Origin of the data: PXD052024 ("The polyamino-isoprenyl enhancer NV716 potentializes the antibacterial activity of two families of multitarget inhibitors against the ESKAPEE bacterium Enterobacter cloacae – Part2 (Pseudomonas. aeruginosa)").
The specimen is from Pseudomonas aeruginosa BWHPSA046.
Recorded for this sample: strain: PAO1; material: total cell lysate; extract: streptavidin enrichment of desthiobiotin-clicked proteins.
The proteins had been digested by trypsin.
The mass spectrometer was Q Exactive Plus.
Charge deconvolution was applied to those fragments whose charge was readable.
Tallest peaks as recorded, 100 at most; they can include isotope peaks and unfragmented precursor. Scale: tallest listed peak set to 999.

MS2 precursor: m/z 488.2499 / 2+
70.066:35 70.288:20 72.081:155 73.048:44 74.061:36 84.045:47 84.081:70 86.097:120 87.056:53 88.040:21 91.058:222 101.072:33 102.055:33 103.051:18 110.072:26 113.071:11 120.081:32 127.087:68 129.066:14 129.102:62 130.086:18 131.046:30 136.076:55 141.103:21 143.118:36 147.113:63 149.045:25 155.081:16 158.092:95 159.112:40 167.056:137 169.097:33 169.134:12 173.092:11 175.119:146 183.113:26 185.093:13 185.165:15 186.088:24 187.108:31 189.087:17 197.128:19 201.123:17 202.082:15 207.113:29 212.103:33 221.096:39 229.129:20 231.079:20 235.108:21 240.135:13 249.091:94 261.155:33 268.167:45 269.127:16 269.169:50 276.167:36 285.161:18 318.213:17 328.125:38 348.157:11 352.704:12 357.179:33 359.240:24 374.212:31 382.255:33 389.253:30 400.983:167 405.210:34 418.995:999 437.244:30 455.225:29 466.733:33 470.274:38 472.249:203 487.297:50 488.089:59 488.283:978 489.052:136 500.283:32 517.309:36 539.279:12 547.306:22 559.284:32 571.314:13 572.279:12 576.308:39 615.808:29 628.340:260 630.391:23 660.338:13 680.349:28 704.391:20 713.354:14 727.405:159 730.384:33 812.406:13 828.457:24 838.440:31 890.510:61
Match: M(ox)TVGVPAER 0.99
PTMs: oxidation on M1
Formula: C40H70N12O14S
Calculated monoisotopic mass: 974.4855 Da
Error: -0.3 ppm
Explained intensity: 23%
Cleavages seen: 6 of 8
Protein: Trigger factor (tig, Q9I2U2)
Precursor neutral mass: 974.485 Da
Peak labels: 70.066 = imm(P) | 72.081 = imm(V) | 74.061 = imm(T) | 84.045 = imm(E-H2O) | 102.055 = imm(E) | 158.092 = y1-NH3 | 175.119 = y1 | 185.093 = b2-CH4SO | 221.096 = a2 | 231.079 = b2-H2O | 249.091 = b2 | 268.167 = VPA internal | 348.157 = b3 | 455.225 = y4-NH3 | 472.249 = y4 | 571.314 = y5 | 628.340 = y6 | 727.405 = y7 | 828.457 = y8